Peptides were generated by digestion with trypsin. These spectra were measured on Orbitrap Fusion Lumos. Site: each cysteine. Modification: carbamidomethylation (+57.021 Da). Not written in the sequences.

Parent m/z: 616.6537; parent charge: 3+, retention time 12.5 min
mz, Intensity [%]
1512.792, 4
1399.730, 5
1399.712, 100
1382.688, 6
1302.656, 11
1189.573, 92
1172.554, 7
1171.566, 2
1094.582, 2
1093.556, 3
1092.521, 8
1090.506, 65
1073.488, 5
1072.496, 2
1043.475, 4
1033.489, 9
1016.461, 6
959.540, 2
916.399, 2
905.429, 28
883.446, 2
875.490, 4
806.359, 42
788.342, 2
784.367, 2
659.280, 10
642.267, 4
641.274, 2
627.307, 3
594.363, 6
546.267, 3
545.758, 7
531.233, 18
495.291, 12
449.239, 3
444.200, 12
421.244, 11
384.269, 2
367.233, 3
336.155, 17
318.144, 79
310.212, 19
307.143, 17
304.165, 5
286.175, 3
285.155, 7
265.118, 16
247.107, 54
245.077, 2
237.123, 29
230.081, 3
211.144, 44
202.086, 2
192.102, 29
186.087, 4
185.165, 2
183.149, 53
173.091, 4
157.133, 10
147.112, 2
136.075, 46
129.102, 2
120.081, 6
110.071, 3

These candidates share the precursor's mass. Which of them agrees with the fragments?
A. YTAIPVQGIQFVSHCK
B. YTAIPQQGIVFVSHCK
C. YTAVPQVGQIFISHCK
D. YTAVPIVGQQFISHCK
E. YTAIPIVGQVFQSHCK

YTAIPIVGQVFQSHCK, choice E. Looking at matched b and y ions, we get 11 for A, 10 for B, 7 for C, 7 for D and 16 for E.

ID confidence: 99%
Peak identities:
ion	m/z
y12	1399.712
y10	1189.573
b3-H2O	318.144
y9	1090.506
b2-H2O	247.107
int(IP-CO)	183.149
Y immonium	136.075
int(IP)	211.144
y6	806.359
a2	237.123
y7	905.429
int(PIV)	310.212
y4	531.233
b3	336.155
y2	307.143
b2	265.118
int(PIVGQ)	495.291
y3	444.200
y11	1302.656
a4	421.244
y8	1033.489
int(VGQ)	285.155
y10-NH3	1172.554
y9++	545.758
int(PIVGQV)	594.363
y12-NH3	1382.688
y8-NH3	1016.461
F immonium	120.081
y9-NH3	1073.488
int(TA)	173.091
y5-NH3	642.267
int(GQ)	186.087
y13	1512.792
int(PIVG)	367.233
b4	449.239
int(TAI)	286.175
H immonium	110.071
y9-H2O	1072.496
y5-H2O	641.274
y1-H2O	129.102
y10-H2O	1171.566
y1	147.112
y6-H2O	788.342